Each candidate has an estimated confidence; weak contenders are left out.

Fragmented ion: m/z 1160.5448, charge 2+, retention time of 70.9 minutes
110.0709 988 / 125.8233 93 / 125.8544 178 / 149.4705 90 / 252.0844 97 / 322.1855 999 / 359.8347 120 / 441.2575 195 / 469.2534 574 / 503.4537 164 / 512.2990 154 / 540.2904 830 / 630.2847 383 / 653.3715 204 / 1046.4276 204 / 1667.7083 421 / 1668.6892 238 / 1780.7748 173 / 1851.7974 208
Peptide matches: {"ALHFAISEYNKATEDEYYR": "90%"}
Modified residues: none
Calculated monoisotopic mass: 2319.0808 Da
Matched intensity: 78%
Cleavages seen: 6 of 18
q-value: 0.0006
From protein: Cystatin-S (CST4, P01036)
Location: 47-65
Stretches of unproven order: A1-H3, S7-K11, A12-D15, E16-R19
Ions assigned:
630.2847	y4+
1046.4276	y8+
1667.7083	y13+
322.1855	b3+ +ALH
469.2534	b4+ +F
540.2904	b5+ +A
653.3715	b6+ +I
441.2575	a4+
512.2990	a5+
110.0709	imm H

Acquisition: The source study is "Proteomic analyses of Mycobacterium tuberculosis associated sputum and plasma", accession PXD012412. Species listed for the study: Mycobacterium tuberculosis and Homo sapiens. Conditions of this sample: extract: FASP tryptic digest. Proteolysis: trypsin. Precursors were fragmented using HCD; instrument: Q Exactive.